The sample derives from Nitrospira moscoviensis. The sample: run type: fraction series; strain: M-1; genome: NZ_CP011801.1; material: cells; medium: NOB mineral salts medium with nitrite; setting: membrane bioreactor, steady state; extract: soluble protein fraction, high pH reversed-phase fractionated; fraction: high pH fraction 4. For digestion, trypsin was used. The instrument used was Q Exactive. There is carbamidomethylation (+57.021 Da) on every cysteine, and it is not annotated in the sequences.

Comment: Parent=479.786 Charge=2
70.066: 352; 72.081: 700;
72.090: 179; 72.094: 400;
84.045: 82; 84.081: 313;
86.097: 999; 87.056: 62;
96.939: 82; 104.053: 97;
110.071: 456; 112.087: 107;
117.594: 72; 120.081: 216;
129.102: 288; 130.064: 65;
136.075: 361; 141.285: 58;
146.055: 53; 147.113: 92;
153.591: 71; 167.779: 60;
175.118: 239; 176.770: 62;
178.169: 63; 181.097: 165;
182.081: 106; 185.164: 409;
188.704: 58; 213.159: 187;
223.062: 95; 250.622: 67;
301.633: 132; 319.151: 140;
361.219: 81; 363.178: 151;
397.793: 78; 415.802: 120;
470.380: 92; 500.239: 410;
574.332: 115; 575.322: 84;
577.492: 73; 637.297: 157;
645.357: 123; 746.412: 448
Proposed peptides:
1. VLTANVVSR, probability 0.99
Modified residues: none | Elemental formula: C41H75N13O13 | Monoisotopic mass: 957.5607 Da | Cleavages seen: 4 of 8 | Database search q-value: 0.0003 | Taxon: Nitrospira moscoviensis | Precursor neutral mass: 957.557 Da
Ions assigned: 72.081 is imm(V), 86.097 is imm(L/I), 87.056 is imm(N), 112.087 is imm(R-NH3), 175.118 is y1, 185.164 is a2, 213.159 is b2, 361.219 is y3, 574.332 is y5, 746.412 is y7